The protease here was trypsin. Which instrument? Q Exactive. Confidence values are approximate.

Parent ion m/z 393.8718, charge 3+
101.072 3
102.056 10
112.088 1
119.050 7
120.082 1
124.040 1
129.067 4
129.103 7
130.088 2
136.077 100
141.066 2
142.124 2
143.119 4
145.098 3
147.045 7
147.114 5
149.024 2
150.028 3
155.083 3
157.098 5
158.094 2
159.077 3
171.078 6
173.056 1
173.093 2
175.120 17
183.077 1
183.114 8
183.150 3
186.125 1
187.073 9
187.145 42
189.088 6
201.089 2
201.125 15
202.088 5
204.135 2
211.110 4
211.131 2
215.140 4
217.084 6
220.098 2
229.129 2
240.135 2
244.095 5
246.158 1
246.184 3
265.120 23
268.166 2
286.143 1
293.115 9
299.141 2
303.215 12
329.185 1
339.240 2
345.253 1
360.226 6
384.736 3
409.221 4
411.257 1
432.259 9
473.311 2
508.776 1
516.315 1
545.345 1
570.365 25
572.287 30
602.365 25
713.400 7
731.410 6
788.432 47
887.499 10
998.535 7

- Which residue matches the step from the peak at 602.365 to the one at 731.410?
  Observed difference: 129.045. Matching residue: glutamate (E). Residue mass: 129.043.

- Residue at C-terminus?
  R, that is, arginine.

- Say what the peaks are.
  [(136.077, "Y immonium"), (788.432, "y7"), (602.365, "y5"), (265.120, "a2"), (175.120, "y1"), (303.215, "y2"), (887.499, "y8"), (102.056, "E immonium"), (293.115, "b2"), (187.073, "int GE"), (432.259, "y3"), (998.535, "y9-H2O"), (129.103, "int VG-CO"), (713.400, "y6-H2O"), (731.410, "y6"), (244.095, "int GEG"), (157.098, "int VG"), (159.077, "int GE-CO"), (158.094, "y1-NH3"), (545.345, "y4"), (508.776, "y9++"), (286.143, "int EVG"), (112.088, "R-NH3 immonium")]

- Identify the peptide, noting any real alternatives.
  1. YEVGEGIEKR (0.99)

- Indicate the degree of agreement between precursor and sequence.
  Calc. m/z 393.8717, error +0.4 ppm.

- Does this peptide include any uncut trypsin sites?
  1, namely after K9.

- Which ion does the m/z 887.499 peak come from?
  The annotation at m/z 887.499 is y8, which stands for the last 8 residues (VGEGIEKR), charge 1+.